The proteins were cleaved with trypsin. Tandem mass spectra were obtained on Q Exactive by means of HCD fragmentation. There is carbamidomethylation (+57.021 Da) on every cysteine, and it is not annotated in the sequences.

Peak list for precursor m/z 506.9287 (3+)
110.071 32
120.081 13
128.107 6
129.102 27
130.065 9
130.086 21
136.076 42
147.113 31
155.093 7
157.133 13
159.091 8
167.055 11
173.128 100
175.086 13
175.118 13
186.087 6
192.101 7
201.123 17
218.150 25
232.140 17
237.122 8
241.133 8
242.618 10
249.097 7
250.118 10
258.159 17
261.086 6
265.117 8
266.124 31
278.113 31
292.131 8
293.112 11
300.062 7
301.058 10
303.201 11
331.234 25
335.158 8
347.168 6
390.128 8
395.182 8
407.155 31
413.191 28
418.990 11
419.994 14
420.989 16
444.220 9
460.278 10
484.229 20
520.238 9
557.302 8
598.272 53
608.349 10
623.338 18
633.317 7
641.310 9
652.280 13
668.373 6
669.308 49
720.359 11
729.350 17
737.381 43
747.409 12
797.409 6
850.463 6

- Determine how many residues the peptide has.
  A total of 13 residues.

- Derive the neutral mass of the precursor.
  Taking the proton mass 1.00728 off the m/z and then multiplying by 3 gives 1517.764 Da.

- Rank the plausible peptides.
  - HQFANALNYEIAK (almost certain)

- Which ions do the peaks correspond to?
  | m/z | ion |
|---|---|
| 598.272 | b5 |
| 669.308 | b6 |
| 737.381 | y6 |
| 136.076 | immonium Y |
| 110.071 | immonium H |
| 147.113 | y1 |
| 266.124 | b2 |
| 278.113 | NY internal |
| 407.155 | NYE internal |
| 413.191 | b3 |
| 129.102 | y1-H2O |
| 218.150 | y2 |
| 331.234 | y3 |
| 130.086 | y1-NH3 |
| 484.229 | b4 |
| 623.338 | y5 |
| 201.123 | y2-NH3 |
| 652.280 | b6-NH3 |
| 120.081 | immonium F |
| 293.112 | YE internal |
| 720.359 | y6-NH3 |
| 242.618 | b4^2 |
| 460.278 | y4 |
| 250.118 | NY-CO internal |
| 641.310 | a6 |
| 520.238 | LNYE internal |
| 335.158 | b6^2 |
| 395.182 | b3-H2O |
| 265.117 | YE-CO internal |
| 249.097 | b2-NH3 |
| 347.168 | QFA internal |
| 850.463 | y7 |
| 186.087 | AN internal |

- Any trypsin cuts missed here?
  None.

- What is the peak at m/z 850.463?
  The annotation at m/z 850.463 is y7, which stands for the last 7 residues (LNYEIAK), charge 1+.

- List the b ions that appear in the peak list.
  b2, b3, b4, b5 and b6.